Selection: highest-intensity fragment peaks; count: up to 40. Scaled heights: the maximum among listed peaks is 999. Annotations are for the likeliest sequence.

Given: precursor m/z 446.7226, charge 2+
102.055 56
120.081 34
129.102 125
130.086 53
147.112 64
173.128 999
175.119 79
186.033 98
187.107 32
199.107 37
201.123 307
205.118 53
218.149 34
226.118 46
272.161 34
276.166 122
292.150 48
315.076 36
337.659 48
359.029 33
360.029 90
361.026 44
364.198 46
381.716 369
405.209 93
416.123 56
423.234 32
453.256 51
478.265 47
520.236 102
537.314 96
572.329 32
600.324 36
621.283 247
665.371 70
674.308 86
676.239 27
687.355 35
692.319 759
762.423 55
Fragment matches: 102.055 = imm. E, 173.128 = a2, 175.119 = y1, 201.123 = b2, 272.161 = b3, 276.166 = y2, 337.659 = y6-H2O^2, 405.209 = y3, 520.236 = y4, 621.283 = y5, 674.308 = y6-H2O, 692.319 = y6
Hits:
  SLATDETR [almost certain]
Elemental formula: C35H61N11O16 | Precursor error: +1.0 ppm | Backbone bonds with an ion: 6 of 7 | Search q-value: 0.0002

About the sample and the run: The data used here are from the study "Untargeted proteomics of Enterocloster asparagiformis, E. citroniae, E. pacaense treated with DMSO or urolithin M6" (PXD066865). Proteins were cut into peptides with trypsin. Mass spectrometer: Orbitrap Fusion.